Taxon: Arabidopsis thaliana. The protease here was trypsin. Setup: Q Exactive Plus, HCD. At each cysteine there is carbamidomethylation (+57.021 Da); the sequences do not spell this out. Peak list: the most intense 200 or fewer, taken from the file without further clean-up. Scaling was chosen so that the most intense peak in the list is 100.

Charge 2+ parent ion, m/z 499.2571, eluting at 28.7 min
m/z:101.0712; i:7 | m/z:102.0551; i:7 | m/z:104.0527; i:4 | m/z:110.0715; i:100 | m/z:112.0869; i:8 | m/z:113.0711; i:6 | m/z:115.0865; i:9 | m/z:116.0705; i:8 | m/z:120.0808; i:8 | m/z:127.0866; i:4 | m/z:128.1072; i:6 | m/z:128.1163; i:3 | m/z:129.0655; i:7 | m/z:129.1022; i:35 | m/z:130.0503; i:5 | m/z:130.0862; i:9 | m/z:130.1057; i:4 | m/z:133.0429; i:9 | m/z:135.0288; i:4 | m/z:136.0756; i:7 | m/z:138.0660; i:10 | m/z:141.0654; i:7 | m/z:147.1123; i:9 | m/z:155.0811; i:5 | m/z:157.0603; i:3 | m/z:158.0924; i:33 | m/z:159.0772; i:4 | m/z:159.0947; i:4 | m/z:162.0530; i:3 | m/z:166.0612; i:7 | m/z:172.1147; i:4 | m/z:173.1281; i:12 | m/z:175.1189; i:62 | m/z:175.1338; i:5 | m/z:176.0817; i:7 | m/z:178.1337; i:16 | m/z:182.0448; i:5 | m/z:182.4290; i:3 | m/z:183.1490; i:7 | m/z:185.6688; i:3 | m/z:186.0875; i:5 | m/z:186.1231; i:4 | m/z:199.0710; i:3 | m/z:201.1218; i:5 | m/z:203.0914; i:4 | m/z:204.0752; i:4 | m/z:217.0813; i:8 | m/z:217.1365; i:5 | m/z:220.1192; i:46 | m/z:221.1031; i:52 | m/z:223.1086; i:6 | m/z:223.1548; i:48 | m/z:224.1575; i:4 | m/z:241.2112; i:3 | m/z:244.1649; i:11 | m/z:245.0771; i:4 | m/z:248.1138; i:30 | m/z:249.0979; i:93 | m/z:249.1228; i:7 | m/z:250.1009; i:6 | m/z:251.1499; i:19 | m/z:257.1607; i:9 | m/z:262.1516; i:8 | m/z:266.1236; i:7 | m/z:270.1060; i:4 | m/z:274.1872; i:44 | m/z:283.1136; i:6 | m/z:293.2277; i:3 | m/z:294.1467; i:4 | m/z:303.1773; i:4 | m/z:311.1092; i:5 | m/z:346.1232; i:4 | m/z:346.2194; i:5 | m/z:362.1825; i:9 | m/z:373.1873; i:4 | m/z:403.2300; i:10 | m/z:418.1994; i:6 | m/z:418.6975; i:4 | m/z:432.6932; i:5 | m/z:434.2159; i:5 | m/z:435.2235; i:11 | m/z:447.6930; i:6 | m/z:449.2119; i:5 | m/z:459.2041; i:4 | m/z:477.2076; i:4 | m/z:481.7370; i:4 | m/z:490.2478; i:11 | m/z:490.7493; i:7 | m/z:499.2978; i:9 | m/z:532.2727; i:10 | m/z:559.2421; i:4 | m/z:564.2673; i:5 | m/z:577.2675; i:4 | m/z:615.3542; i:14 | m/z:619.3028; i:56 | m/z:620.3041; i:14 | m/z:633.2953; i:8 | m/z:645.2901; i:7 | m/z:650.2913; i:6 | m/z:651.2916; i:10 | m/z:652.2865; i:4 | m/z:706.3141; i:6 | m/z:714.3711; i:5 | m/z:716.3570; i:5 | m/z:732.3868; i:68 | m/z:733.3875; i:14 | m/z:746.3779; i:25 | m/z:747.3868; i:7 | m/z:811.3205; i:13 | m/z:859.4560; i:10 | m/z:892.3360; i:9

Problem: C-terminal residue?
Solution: Arginine, symbol R.

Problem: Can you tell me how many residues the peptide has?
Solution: It has 8 residues.

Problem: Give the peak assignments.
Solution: y1 +R (175.1189) | y2 +V (274.1872) | y3 +E (403.2300) | y4 +E (532.2727) | y5 +S (619.3028) | y6 +L (732.3868) | y7 2+ +H (435.2235) | b2 +QH (266.1236) | y1-NH3 (158.0924) | y2-NH3 (257.1607) | y6-H2O (714.3711) | b2-H2O (248.1138) | b2-NH3 (249.0979) | b3-NH3 (362.1825) | b4-NH3 (449.2119) | b5-H2O (577.2675) | b6-H2O (706.3141) | a1 (101.0712) | precursor-H2O 2+ (490.2478) | int LS-CO (173.1281) | int SE-H2O (199.0710) | int LS (201.1218) | int SE (217.0813) | int HL-CO (223.1548) | int HL (251.1499) | int SEE (346.1232) | int LSEE (459.2041) | immonium E (102.0551) | immonium H (110.0715) | immonium R-NH3 (112.0869) | y1-NH3 isotope (159.0947) | int HL-CO isotope (224.1575) | b2-NH3 isotope (250.1009) | precursor-H2O 2+ isotope (490.7493) | y5 isotope (620.3041) | y6 isotope (733.3875)

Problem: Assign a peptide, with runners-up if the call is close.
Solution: QHLSEEVR (very strong)

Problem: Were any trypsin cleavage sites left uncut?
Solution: Zero.